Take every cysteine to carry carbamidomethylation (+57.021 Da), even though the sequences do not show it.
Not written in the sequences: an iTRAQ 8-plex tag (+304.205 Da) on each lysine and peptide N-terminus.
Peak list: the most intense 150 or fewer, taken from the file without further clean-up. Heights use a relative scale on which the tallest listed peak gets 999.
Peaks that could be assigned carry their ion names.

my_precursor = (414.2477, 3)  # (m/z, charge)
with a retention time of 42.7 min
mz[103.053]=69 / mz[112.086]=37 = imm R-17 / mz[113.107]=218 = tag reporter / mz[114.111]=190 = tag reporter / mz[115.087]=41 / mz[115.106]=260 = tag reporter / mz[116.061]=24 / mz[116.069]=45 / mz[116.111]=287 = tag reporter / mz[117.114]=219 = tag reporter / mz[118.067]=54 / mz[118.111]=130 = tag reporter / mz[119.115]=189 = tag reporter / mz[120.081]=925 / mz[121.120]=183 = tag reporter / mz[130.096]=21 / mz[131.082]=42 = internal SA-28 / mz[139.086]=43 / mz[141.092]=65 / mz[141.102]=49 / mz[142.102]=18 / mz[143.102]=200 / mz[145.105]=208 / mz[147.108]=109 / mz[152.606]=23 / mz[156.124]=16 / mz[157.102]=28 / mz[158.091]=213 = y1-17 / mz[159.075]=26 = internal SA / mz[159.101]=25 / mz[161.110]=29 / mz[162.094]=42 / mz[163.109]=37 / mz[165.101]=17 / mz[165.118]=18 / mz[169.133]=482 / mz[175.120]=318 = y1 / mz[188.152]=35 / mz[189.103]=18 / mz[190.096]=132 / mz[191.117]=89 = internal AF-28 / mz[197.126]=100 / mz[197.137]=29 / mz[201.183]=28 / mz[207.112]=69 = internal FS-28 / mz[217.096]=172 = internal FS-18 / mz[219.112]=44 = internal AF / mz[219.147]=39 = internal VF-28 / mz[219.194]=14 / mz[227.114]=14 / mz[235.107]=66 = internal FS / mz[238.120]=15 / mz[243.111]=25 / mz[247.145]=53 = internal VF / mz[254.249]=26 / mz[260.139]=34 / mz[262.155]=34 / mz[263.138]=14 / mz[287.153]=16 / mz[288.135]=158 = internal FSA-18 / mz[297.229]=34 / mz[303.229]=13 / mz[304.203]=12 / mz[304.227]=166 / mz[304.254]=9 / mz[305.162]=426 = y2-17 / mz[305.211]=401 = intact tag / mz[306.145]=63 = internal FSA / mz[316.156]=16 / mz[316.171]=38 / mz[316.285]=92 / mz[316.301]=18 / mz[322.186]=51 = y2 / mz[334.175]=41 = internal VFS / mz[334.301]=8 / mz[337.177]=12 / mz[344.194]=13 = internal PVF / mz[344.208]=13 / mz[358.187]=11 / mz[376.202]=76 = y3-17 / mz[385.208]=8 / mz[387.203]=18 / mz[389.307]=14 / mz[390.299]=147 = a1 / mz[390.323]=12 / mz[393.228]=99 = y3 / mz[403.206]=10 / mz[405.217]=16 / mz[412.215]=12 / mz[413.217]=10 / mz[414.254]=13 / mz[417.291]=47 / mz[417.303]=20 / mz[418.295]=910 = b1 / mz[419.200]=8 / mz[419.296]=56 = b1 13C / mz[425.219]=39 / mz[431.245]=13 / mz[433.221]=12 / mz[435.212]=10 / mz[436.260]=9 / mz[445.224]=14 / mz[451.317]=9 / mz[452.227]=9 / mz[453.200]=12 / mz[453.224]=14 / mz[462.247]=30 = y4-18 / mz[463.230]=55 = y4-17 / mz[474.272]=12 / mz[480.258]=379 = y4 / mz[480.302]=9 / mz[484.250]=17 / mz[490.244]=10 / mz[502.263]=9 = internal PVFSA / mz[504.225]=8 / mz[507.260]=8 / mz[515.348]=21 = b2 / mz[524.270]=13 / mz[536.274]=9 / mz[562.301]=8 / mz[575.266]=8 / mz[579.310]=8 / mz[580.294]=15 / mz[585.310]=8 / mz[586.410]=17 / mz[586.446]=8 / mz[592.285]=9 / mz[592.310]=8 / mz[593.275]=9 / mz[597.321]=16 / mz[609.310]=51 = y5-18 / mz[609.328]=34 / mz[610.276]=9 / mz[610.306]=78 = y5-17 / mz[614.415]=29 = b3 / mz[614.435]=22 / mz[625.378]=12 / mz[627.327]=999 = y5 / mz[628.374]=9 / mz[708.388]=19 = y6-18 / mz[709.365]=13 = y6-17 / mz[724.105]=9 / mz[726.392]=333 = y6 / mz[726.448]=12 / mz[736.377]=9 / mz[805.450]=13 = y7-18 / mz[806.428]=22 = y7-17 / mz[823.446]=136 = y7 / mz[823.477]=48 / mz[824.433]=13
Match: IPVFSAFR 99%
Error: -5.6 ppm | Bonds covered: 7 of 7 | Protein: Endonuclease domain-containing 1 protein (Endod1, Q8C522) | Position in protein: 75-82 | Taxon: Mus musculus | Order taken from the database: none

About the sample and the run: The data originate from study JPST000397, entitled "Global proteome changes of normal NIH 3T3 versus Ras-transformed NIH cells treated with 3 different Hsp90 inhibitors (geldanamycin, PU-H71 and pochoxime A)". The sample was prepared from Mus musculus. Experimental condition: material: cultured fibroblast cells; time: 24 h treatment; medium: DMEM with 10% fetal bovine serum; mixed in run: normal NIH-3T3 and Ras-transformed NIH-3T3 cells treated with vehicle (DMSO), geldanamycin, PU-H71 or pochoxime A. Enzyme: trypsin. Data were collected on TripleTOF 5600.